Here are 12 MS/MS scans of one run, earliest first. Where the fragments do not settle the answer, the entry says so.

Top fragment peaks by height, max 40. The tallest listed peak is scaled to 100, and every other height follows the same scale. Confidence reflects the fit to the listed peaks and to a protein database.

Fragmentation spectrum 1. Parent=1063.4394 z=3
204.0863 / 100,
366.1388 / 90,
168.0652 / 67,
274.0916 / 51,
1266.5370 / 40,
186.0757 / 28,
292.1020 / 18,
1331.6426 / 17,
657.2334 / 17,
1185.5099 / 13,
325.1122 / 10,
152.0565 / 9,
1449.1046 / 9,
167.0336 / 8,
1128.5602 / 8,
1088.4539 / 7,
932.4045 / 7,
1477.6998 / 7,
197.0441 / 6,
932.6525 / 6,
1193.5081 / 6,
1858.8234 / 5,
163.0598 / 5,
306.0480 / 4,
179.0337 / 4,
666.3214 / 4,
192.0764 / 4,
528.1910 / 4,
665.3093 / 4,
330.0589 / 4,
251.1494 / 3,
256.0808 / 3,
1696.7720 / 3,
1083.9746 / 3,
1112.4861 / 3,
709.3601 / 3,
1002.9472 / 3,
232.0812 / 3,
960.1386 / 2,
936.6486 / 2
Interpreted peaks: HexNAc oxonium 204.0863, HexHexNAc oxonium 366.1388, HexNAc-2H2O oxonium 168.0652, NeuAc-H2O oxonium 274.0916, HexNAc-H2O oxonium 186.0757, NeuAc oxonium 292.1020, Y1 1331.6426, HexHexNAcNeuAc oxonium 657.2334, Y0 1128.5602, Y1+Fuc 1477.6998, Y4 1858.8234, Y1^2+ 666.3214, Hex2HexNAc oxonium 528.1910, y7 665.3093, b2 251.1494, Y3 1696.7720
First choice: IHN[Glycan:HexNAc4Hex5Fuc1NeuAc1]VTASDSGK
ID confidence: highly likely, 90%
Not ruled out: none
Theoretical neutral mass: 3187.2920 Da; Bonds covered: 2 of 10

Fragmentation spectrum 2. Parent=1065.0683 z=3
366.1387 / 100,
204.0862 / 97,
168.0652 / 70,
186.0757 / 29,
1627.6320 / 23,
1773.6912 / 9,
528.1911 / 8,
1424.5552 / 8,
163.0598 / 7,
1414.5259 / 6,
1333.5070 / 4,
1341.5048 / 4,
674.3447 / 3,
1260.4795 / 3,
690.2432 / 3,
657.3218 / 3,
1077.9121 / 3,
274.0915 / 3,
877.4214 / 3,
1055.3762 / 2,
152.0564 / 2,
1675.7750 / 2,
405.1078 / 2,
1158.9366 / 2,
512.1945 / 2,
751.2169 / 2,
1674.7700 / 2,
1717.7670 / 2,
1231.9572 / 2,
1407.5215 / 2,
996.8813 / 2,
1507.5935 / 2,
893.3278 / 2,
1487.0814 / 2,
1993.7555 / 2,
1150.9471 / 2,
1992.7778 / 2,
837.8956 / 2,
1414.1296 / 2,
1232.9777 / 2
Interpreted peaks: no assignments
First choice: none found

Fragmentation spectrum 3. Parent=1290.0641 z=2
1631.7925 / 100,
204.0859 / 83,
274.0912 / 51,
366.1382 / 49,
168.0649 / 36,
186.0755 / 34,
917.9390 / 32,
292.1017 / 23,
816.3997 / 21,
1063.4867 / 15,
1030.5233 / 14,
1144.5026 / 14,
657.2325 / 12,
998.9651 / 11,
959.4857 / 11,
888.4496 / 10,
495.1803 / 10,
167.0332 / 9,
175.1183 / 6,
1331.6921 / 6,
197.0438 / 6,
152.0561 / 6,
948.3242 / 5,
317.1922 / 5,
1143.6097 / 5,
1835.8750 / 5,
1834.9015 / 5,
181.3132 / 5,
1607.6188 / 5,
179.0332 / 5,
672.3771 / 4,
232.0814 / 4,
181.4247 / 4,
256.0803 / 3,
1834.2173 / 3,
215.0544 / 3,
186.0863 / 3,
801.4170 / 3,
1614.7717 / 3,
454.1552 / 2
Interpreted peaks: Y0 1631.7925, HexNAc oxonium 204.0859, NeuAc-H2O oxonium 274.0912, HexHexNAc oxonium 366.1382, HexNAc-2H2O oxonium 168.0649, HexNAc-H2O oxonium 186.0755, Y1^2+ 917.9390, NeuAc oxonium 292.1017, Y0^2+ 816.3997, y10 1030.5233, HexHexNAcNeuAc oxonium 657.2325, y9 959.4857, y8 888.4496, y1 175.1183, y13 1331.6921, y3 317.1922, y11 1143.6097, y6 672.3771, b2 186.0863, y7 801.4170
First choice: GQDSTIAASEQQVAAR and O-linked sugar of composition HexNAc1Hex1NeuAc2 (+947.323 Da), position not fixed by the fragments
ID confidence: highly likely, 90%
Not ruled out: none

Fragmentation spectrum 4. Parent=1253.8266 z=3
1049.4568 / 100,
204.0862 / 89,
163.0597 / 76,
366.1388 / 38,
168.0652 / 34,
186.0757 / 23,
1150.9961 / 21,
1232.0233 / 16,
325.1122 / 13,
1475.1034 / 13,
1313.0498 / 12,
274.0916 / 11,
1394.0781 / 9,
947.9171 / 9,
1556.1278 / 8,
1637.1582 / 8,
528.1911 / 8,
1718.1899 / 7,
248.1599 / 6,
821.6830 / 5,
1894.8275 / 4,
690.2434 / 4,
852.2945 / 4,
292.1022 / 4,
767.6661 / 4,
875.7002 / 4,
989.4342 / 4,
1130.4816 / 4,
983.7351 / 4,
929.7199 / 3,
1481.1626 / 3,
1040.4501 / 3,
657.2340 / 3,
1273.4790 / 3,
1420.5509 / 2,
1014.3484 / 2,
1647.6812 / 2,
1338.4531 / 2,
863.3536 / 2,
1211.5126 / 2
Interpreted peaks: Y1^2+ 1049.4568, HexNAc oxonium 204.0862, HexHexNAc oxonium 366.1388, HexNAc-2H2O oxonium 168.0652, HexNAc-H2O oxonium 186.0757, Y2^2+ 1150.9961, Y3^2+ 1232.0233, Y4^2+ 1313.0498, Y5^2+ 1394.0781, Y0^2+ 947.9171, Hex2HexNAc oxonium 528.1911, y2 248.1599, Y3^3+ 821.6830, Y0 1894.8275, Y2^3+ 767.6661, Y4^3+ 875.7002, Y5^3+ 929.7199, b10 1273.4790, b11 1420.5509, b13 1647.6812, b7 863.3536
First choice: KDTC[Carbamidomethyl]TQEC[Carbamidomethyl]SYFNITK, glycosylated (about 1865 Da of glycan, composition uncertain)
ID confidence: highly likely, 90%
Not ruled out: none

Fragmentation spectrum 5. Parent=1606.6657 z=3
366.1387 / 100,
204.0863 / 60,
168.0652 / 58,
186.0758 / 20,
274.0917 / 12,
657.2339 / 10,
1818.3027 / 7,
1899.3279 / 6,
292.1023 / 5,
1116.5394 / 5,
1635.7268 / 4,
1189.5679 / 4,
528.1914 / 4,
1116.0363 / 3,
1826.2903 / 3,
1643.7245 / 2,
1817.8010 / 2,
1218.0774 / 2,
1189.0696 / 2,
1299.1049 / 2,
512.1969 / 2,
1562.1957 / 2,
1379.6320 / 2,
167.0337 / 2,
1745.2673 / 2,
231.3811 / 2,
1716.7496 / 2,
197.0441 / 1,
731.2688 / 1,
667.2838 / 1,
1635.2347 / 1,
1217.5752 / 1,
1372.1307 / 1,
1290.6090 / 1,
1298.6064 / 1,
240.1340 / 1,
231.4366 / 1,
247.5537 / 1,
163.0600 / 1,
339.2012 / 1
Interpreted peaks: no assignments
First choice: no reliable match

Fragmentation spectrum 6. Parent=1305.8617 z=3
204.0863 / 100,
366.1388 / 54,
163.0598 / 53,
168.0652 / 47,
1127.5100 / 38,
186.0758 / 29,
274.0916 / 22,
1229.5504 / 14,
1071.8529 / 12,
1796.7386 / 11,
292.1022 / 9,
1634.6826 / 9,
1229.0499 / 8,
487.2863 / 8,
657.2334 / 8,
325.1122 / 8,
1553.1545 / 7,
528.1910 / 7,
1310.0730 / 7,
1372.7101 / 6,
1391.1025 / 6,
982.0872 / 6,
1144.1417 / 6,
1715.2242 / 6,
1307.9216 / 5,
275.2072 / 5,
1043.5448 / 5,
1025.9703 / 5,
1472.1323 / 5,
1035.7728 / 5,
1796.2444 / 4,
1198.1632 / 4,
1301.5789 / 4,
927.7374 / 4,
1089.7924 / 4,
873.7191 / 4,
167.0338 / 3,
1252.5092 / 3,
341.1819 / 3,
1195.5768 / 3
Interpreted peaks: no assignments
First choice: not identified

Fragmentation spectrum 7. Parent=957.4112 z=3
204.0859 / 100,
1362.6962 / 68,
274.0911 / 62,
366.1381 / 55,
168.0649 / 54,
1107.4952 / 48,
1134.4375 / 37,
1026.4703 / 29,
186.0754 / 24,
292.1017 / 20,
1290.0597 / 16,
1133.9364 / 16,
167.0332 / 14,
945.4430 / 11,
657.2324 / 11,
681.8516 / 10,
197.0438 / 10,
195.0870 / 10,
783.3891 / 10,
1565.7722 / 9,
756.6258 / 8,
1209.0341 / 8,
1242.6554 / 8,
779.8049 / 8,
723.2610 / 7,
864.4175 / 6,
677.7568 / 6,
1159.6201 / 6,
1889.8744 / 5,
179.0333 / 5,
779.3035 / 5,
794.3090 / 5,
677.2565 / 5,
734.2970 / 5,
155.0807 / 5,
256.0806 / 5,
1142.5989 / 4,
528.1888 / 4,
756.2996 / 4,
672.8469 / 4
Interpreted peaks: no assignments
First choice: not identified

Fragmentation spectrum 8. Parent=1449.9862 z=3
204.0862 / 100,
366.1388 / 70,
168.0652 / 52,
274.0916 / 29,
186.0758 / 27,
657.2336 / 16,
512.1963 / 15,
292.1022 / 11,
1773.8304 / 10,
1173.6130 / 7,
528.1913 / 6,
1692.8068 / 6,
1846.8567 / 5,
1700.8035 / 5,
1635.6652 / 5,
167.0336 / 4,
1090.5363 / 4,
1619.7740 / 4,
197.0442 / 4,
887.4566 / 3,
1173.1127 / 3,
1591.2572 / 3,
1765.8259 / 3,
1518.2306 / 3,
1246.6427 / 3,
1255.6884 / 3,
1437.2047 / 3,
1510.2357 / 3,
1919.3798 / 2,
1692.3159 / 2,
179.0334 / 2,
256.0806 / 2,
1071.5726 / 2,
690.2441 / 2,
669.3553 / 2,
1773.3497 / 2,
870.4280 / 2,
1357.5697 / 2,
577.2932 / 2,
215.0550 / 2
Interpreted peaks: no assignments
First choice: no reliable match

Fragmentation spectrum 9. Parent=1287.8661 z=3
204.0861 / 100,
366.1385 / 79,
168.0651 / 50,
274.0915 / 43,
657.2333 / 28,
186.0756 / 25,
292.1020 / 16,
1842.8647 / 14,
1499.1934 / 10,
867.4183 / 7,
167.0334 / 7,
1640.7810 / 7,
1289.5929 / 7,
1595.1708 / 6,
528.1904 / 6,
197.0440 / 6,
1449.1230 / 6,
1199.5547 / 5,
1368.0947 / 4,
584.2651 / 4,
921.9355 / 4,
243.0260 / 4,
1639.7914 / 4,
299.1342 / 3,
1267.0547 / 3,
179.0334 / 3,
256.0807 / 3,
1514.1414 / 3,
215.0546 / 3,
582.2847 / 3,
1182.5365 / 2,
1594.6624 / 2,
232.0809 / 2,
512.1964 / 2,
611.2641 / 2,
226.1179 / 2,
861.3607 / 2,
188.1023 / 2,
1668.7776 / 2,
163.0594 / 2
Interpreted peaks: no assignments
First choice: unknown

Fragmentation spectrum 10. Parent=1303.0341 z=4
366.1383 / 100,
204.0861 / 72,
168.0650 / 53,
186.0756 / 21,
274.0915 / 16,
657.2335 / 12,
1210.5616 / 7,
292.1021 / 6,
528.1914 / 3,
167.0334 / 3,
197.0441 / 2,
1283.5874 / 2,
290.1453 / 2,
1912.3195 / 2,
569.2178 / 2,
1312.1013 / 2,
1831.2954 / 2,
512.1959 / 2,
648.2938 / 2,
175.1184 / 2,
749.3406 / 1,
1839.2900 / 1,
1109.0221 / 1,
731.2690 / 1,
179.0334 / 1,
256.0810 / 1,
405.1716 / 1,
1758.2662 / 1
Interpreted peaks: HexHexNAc oxonium 366.1383, HexNAc oxonium 204.0861, HexNAc-2H2O oxonium 168.0650, HexNAc-H2O oxonium 186.0756, NeuAc-H2O oxonium 274.0915, HexHexNAcNeuAc oxonium 657.2335, Y1^2+ 1210.5616, NeuAc oxonium 292.1021, Hex2HexNAc oxonium 528.1914, Y1+Fuc^2+ 1283.5874, y2 290.1453, Y2^2+ 1312.1013, HexHexNAcFuc oxonium 512.1959, y6 648.2938, y1 175.1184, y7 749.3406, Y0^2+ 1109.0221, y3 405.1716
First choice: SLGSGGSVSQLFSNFTGSVDDR with an N-glycan of about 2991 Da, composition not settled, taking the precursor as the M+1 isotope peak
ID confidence: highly likely, 90%
Not ruled out: none

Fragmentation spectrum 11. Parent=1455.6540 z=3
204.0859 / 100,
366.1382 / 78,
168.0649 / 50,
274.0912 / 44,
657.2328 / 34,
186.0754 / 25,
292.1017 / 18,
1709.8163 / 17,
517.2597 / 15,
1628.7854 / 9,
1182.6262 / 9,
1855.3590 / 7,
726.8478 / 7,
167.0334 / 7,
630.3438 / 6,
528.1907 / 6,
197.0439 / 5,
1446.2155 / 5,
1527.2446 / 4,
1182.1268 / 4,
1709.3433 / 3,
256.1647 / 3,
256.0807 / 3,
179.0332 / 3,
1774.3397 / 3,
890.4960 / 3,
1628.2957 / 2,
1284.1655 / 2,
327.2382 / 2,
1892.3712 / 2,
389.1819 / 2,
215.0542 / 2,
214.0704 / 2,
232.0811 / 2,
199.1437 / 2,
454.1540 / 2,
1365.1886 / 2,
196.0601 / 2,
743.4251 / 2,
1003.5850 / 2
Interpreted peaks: no assignments
First choice: no reliable match

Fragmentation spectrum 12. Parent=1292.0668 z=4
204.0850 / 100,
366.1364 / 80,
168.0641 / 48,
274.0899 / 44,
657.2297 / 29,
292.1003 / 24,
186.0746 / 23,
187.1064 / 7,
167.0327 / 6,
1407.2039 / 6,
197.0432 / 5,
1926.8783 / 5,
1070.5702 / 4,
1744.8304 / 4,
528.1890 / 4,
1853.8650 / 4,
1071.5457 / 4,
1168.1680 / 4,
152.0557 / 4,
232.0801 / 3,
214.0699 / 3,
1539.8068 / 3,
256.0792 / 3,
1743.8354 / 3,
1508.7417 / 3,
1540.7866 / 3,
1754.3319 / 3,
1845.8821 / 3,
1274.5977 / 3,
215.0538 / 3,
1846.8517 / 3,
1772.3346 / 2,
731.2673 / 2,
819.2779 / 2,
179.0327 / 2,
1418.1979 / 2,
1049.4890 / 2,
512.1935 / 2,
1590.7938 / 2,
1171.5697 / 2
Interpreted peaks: no assignments
First choice: no confident match

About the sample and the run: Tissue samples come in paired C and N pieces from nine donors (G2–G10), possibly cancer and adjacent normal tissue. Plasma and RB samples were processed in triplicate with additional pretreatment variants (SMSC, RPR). Proteins were subjected to digestion with trypsin. Fragment ions were generated by HCD.